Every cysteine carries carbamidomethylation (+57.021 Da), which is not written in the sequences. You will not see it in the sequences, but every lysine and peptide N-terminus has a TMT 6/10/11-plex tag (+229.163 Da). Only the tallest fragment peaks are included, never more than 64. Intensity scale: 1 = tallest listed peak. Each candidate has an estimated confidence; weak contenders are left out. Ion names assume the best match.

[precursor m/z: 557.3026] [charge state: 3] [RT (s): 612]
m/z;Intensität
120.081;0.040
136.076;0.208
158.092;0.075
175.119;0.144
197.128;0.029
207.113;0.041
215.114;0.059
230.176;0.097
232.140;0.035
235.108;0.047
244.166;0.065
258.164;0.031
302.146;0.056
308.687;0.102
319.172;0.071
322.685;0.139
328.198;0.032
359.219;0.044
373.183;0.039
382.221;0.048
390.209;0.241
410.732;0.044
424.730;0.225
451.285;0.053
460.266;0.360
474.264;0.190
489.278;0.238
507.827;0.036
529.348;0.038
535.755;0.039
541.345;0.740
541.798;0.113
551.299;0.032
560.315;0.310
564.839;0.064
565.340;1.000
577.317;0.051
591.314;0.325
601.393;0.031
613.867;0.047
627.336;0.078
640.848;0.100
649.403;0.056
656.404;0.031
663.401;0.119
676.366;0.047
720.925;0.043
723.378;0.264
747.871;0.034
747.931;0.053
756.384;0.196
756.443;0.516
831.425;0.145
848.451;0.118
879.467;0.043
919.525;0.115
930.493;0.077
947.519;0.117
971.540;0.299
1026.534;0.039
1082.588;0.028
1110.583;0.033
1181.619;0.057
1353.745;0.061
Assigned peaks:
y1+ 175.12
y2+ 232.14
y3+ 319.17
y4+ 390.21
y5+ 489.28
y6+ 560.32
y7+ 723.38
y9+ 879.47
y10+ 1026.53
b2++ 258.16
b3++ 322.69
b5+ 848.45
b5++ 424.73
b6+ 947.52
b6++ 474.26
b7+ 1110.58
b8+ 1181.62
b8++ 591.31
b9++ 640.85
b10++ 676.37
y1-NH3+ 158.09
y2-NH3+ 215.11
y3-NH3+ 302.15
y4-NH3+ 373.18
b3-NH3+ 627.34
b5-NH3+ 831.43
b6-NH3+ 930.49
a6+ 919.53
a7+ 1082.59
precursor-H2O+++ 551.30
internal YA-CO 207.11
internal YA 235.11
imm F 120.08
imm Y 136.08
Shortlist: {"REEFGVYAVASGR": 0.99}
Mods: only the fixed ones
Chemical formula: C71[13C]4H117N20[15N]O22
Theoretical neutral mass: 1668.8787 Da
Precursor error: +4.4 ppm
Bonds covered: 11 of 12
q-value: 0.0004
Protein: Aspartate aminotransferase (aspC, P00509)
Protein positions: 362-374
Protein's organism: Escherichia coli
Order not fixed by the main ion series: R1-E2

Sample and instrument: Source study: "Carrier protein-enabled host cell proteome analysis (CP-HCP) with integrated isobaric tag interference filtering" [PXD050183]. Taxonomy: Escherichia coli. Experimental condition: strain: DH5-alpha; material: cell lysate digest; medium: LB broth. The enzyme used for digestion was trypsin. Setup: Orbitrap Fusion, HCD.